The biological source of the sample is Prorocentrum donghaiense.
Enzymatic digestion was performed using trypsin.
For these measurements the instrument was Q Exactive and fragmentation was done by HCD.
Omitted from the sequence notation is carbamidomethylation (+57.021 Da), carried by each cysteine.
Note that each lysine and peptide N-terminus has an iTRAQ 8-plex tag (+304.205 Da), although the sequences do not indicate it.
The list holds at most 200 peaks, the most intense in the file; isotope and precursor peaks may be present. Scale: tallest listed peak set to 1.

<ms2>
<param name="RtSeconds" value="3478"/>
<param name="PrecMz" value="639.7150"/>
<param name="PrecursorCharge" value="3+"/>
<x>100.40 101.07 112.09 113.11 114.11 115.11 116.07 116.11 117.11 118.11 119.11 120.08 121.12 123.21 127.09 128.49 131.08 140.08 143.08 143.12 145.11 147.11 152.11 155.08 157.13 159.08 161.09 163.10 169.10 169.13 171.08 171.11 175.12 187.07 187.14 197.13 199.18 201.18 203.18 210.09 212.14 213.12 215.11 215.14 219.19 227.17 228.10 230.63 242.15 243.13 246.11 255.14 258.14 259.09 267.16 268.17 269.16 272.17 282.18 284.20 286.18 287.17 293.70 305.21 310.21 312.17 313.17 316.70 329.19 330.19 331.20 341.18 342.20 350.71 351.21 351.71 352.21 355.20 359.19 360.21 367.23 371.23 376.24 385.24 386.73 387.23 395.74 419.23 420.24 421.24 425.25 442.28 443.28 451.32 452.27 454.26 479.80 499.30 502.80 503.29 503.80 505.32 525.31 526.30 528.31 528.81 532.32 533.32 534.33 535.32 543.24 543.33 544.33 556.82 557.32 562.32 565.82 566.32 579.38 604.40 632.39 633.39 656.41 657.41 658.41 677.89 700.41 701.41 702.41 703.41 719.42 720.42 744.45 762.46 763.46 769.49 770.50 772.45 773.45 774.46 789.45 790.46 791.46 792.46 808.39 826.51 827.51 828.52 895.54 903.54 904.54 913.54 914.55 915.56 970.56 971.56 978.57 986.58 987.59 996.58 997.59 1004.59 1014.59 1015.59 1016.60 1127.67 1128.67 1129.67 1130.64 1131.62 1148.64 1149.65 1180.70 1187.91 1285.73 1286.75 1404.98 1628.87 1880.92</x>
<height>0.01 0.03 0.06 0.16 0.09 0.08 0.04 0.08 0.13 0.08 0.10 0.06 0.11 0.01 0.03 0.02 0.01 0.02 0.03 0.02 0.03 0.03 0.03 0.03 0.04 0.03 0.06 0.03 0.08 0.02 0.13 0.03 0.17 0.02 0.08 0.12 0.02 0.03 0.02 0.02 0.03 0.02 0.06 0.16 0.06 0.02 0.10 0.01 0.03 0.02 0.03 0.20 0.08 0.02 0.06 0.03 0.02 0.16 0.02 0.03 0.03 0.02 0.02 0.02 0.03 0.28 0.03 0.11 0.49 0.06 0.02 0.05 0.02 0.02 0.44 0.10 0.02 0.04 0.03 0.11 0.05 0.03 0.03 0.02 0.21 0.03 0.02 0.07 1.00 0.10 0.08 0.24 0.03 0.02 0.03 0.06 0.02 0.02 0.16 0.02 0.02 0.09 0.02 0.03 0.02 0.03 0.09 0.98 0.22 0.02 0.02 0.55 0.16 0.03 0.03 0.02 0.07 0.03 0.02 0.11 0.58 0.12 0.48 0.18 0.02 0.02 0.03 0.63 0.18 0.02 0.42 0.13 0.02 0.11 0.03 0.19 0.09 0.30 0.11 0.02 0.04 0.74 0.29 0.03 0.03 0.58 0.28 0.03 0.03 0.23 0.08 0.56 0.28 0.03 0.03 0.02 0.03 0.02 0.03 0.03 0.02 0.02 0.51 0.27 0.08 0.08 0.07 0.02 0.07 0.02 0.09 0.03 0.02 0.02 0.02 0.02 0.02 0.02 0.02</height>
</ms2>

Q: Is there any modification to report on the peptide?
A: No reportable modification.

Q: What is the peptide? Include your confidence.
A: DLVSALTSGLLTIGPR (99%)

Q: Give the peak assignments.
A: immonium R-NH3 112.09, reporter 113.11, reporter 114.11, reporter 115.11, reporter 116.11, reporter 117.11, reporter 118.11, reporter 119.11, reporter 121.12, int. GP-CO 127.09, int. SA-CO 131.08, int. GL-CO 143.12, int. GP 155.08, int. SA 159.08, int. GL 171.11, y1 175.12, int. LT-CO 187.14, int. LT-H2O 197.13, int. LL-CO 199.18, int. LT 215.14, int. LL 227.17, int. TSG-H2O 228.10, int. TSG 246.11, y2-NH3 255.14, int. VSA 258.14, int. IGP 268.17, y2 272.17, int. GLL 284.20, int. ALT 286.18, tag ion 305.21, y3-NH3 312.17, y3-NH3 iso1 313.17, y3 329.19, y3 iso1 330.19, y3 iso2 331.20, int. LTSG 359.19, int. LVSA 371.23, y7-H2O(2+) 376.24, y7(2+) 385.24, b1 420.24, b1 iso1 421.24, y4-NH3 425.25, y4 442.28, y4 iso1 443.28, a2 505.32, y5-H2O 525.31, y5-NH3 526.30, b2 533.32, b2 iso1 534.33, b2 iso2 535.32, y5 543.33, y5 iso1 544.33, a3 604.40, b3 632.39, b3 iso1 633.39, y6 656.41, y6 iso1 657.41, y6 iso2 658.41, b4-H2O 701.41, b4-H2O iso1 702.41, b4-H2O iso2 703.41, b4 719.42, b4 iso1 720.42, a5 762.46, a5 iso1 763.46, y7 769.49, y7 iso1 770.50, b5-H2O 772.45, b5-H2O iso1 773.45, b5-H2O iso2 774.46, b5 790.46, b5 iso1 791.46, b5 iso2 792.46, y8 826.51, y8 iso1 827.51, y8 iso2 828.52, y9-H2O 895.54, b6 903.54, b6 iso1 904.54, y9 913.54, y9 iso1 914.55, y9 iso2 915.56, b7-H2O 986.58, b7-H2O iso1 987.59, y10-H2O 996.58, y10-H2O iso1 997.59, b7 1004.59, y10 1014.59, y10 iso1 1015.59, y10 iso2 1016.60, y11 1127.67, y11 iso1 1128.67, y11 iso2 1129.67, b9-H2O 1130.64, b9 1148.64, b9 iso1 1149.65, y12-H2O 1180.70, y13 1285.73

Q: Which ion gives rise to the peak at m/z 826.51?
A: Peak at m/z 826.51, assigned y8: the last 8 residues (GLLTIGPR), charge 1+.

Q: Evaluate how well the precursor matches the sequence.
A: A theoretical m/z of 639.7156 puts the error at -0.9 ppm.

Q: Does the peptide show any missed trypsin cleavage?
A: None.